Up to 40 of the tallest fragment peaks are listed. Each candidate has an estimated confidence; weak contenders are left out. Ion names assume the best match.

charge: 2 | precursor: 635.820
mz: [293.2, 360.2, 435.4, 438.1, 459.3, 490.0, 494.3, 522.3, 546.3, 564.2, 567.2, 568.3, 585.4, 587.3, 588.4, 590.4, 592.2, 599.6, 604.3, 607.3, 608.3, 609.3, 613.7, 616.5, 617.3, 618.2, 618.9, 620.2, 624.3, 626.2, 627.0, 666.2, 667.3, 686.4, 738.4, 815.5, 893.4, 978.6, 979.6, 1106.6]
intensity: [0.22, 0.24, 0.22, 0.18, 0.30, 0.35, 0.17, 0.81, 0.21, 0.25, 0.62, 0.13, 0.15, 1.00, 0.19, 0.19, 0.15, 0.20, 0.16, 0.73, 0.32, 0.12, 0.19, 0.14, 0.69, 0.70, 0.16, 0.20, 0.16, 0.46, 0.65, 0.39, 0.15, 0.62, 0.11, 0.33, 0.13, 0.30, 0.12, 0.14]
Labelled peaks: 360.2 y(3), 459.3 y(4), 587.3 y(5), 686.4 y(6), 815.5 y(7), 978.6 y(8), 490.0 y(8)²⁺, 293.2 b(2), 438.1 b(3)-H2O, 567.2 b(4)-H2O, 893.4 b(7)-H2O, 1106.6 b(9)-H2O, 627.0 p-H2O²⁺, 568.3 b(4)-H2O iso1, 588.4 y(5) iso1, 979.6 y(8) iso1
Match: EYYEVQVNVK (near certain, 99%)
Formula: C58H87N13O19
Monoisotopic mass: 1269.6241 Da
Explained intensity: 44%
Cleavages seen: 6 of 9
From protein: PsbP C-terminal domain-containing protein (KP509_27G030500, A0A8T2RHN6)
Observed mass: 1269.625 Da
Stretches of unproven order: E1-Y2, N8-K10

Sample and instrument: Sample source (organism): Ceratopteris richardii. Recorded for this sample: run type: fraction series; material: frond extract; extract: native extract, size exclusion chromatography. The protease here was trypsin. Instrument for these spectra: Orbitrap Fusion. Low-resolution MS/MS; allow 0.5 m/z on fragment masses.